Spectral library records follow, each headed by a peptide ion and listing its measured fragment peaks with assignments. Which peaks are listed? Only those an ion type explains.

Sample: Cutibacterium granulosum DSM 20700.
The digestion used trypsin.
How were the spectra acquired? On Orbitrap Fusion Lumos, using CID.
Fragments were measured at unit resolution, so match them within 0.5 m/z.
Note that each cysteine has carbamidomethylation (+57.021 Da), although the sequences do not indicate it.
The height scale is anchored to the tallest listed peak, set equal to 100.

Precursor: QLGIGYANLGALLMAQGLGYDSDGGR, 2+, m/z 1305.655
452.3 20% b5-NH3 / 491.3 21% y5 / 588.3 13% y6-H2O / 615.4 21% b6-NH3 / 686.3 18% b7-NH3 / 769.5 13% y7
826.4 73% y8 / 827.3 35% y8 iso1 / 913.5 83% b9-NH3 / 914.5 45% b9-NH3 iso1 / 939.5 14% y9 / 970.5 14% b10-NH3
996.5 96% y10 / 997.4 52% y10 iso1 / 1041.6 29% b11-NH3 / 1042.7 15% b11-NH3 iso1 / 1058.6 16% b11 / 1124.6 24% y11
1154.7 16% b12-NH3 / 1155.7 12% b12-NH3 iso1 / 1156.8 18% y23²⁺ / 1171.6 12% b12 / 1195.6 100% y12 / 1196.5 55% y12 iso1
1284.9 14% b13 / 1285.7 14% b13 iso1 / 1297.0 28% precursor-H2O²⁺ / 1326.7 93% y13 / 1327.7 63% y13 iso1 / 1415.8 18% b14
1439.8 72% y14 / 1440.7 63% y14 iso1 / 1470.0 12% b15-NH3 / 1552.9 28% y15 / 1614.9 18% b16 / 1615.9 19% b16 iso1
1681.0 77% y17 / 1681.9 54% y17 iso1 / 1794.0 23% y18 / 1795.0 19% y18 iso1 / 1908.0 17% y19 / 1909.0 20% y19 iso1
Chance of being right: 0.99

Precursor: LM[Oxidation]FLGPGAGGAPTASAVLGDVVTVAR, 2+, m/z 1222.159
446.4 10% y4 / 545.4 20% y5 / 644.4 13% y6 / 759.5 7% y7 / 785.4 15% b8-H2O / 803.6 13% b8
816.7 38% y8 / 899.4 10% b10-H2O / 924.6 9% y21-H2O²⁺ / 929.6 24% y9 / 930.7 16% y9 iso1 / 933.8 21% y21²⁺
962.4 30% y22²⁺ / 970.5 30% b11-H2O / 971.5 23% b11-H2O iso1 / 988.5 26% b11 / 1099.8 15% y11 / 1186.8 15% y12
1257.7 11% b14 / 1455.9 100% y15 / 1456.9 97% y15 iso1 / 1514.8 9% b17 / 1527.0 14% y16 / 1528.0 15% y16 iso1
1583.9 22% y17 / 1585.0 18% y17 iso1 / 1641.0 59% y18 / 1642.1 33% y18 iso1 / 1866.2 15% y21 / 1867.2 18% y21 iso1
1923.0 10% y22
Chance of being right: 0.99

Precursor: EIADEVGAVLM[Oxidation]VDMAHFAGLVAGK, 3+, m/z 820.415
296.3 3% b3-H2O / 374.4 3% y4 / 411.2 10% b4-H2O / 412.2 3% b4-H2O iso1 / 429.2 6% b4 / 540.3 29% b5-H2O
541.3 7% b5-H2O iso1 / 544.2 4% y6 / 558.2 5% b5 / 639.3 21% b6-H2O / 640.3 5% b6-H2O iso1 / 657.3 11% b6
696.4 9% b7-H2O / 697.3 4% b7-H2O iso1 / 732.1 6% y14²⁺ / 762.4 3% y8 / 767.4 9% b8-H2O / 768.4 6% b8-H2O iso1
785.4 3% b8 / 788.5 20% y15²⁺ / 838.2 19% y16²⁺ / 849.4 2% b16²⁺ / 866.5 4% b9-H2O / 873.9 12% y17²⁺
884.5 7% b9 / 902.2 100% y18²⁺ / 951.8 28% y19²⁺ / 1073.9 18% y21²⁺ / 1109.3 22% y22²⁺
Chance of being right: 0.90
Not ruled out: EIADEVGAVLMVDM[Oxidation]AHFAGLVAGK, probability 0.10

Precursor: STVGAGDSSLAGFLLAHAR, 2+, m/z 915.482
383.2 29% y3 / 398.2 13% b5-H2O / 454.3 38% y4 / 567.3 45% y5 / 570.2 23% b7-H2O / 588.3 21% b7
657.4 14% b8-H2O / 680.5 43% y6 / 744.3 11% b9-H2O / 771.9 71% y16²⁺ / 821.4 47% y17²⁺ / 827.5 21% y7
828.5 13% y7 iso1 / 875.7 38% b10 / 884.6 100% y8 / 885.6 66% y8 iso1 / 928.6 12% b11-H2O / 955.7 82% y9
956.6 61% y9 iso1 / 985.4 21% b12-H2O / 1068.7 38% y10 / 1069.7 23% y10 iso1 / 1155.7 30% y11 / 1242.8 58% y12
1243.7 35% y12 iso1 / 1414.9 42% y14 / 1415.8 28% y14 iso1
Chance of being right: 0.99